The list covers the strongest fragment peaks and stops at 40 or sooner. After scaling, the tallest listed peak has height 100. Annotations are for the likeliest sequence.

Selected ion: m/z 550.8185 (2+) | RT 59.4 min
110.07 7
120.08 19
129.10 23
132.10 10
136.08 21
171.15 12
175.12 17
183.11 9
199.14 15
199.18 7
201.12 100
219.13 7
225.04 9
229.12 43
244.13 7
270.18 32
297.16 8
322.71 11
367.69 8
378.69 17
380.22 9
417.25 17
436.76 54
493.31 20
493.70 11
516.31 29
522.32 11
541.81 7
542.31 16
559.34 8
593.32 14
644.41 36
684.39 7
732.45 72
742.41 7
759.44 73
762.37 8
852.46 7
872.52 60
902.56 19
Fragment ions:
* 175.12 = y1
* 417.25 = y3
* 516.31 = y4
* 644.41 = y5
* 322.71 = y5++
* 759.44 = y6
* 380.22 = y6++
* 872.52 = y7
* 436.76 = y7++
* 493.31 = y8++
* 229.12 = b2
* 684.39 = b6
* 742.41 = y6-NH3
* 201.12 = a2
* 541.81 = parent-H2O++
* 542.31 = parent-NH3++
* 244.13 = int. DK
Likeliest peptide: DILDKVIER (99%)
Modified residues: none
Share of listed intensity explained: 59%
Source protein: Protein TALPID3 (KIAA0586, Q9BVV6)
Species: Homo sapiens
Likely interfering peptide: VVAVPLPLHR (2+, m/z 550.85): b2 199.14, b3 270.18, y4 522.32, y6 732.45, y8 902.56

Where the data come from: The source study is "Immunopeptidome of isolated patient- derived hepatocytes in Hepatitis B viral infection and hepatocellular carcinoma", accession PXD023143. The sample analysed here came from Homo sapiens. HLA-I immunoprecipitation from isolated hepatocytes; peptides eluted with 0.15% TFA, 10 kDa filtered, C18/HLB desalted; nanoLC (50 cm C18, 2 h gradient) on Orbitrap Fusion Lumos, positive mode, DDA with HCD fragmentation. Sample conditions: extract: HLA-I bound peptides (immunoprecipitation). The spectra come from peptides that were not subjected to protease digestion. Acquired on Orbitrap Fusion Lumos with HCD.